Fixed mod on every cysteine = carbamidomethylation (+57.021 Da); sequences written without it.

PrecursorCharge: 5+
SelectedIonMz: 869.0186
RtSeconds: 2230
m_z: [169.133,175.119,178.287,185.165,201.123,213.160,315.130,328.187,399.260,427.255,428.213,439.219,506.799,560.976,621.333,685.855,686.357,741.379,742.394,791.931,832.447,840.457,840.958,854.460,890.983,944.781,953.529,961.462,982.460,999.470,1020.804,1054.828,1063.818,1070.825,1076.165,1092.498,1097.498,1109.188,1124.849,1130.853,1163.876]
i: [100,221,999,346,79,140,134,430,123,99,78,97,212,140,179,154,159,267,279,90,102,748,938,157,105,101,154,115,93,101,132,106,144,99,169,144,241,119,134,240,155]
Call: LVDVAQDLVVTEDDCGTHEGIM(ox)M(ox)TPVIEGGDVKEPLRDR (probable)
Mods: oxidation on M22 and oxidation on M23
Calculated monoisotopic mass: 4340.0611 Da
Intensity explained: 59%
Bond coverage: 14 of 38
Organism: Escherichia coli
Precursor neutral mass: 4340.057 Da
Stretches of unproven order: L1-V2, A5-D7, V10-M23, G29-D31, V32-D38
Fragment annotation: 175.119: y1, 506.799: y8++, 621.333: y11++, 685.855: y12++, 742.394: y13++, 791.931: y14++, 840.457: y15++, 890.983: y16++, 213.160: b2, 328.187: b3, 427.255: b4, 741.379: b7, 854.460: b8, 953.529: b9, 185.165: a2, 399.260: a4, 201.123: VT internal, 315.130: AQD internal, 428.213: AQDL internal, 686.357: y12++ M+1, 840.958: y15++ M+1

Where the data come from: The sample was taken from Escherichia coli. The sample: run type: fraction series; strain: K12; material: affinity pull-down eluate from cell lysate; genotype: SPA-tagged yacL; treatment: anti-FLAG pull-down, bait YacL; extract: sulfo-SDA crosslinked tryptic peptides, peptide size exclusion fraction; fraction: SEC fraction 05. Digestion: trypsin. Acquisition was done on Orbitrap Fusion Lumos.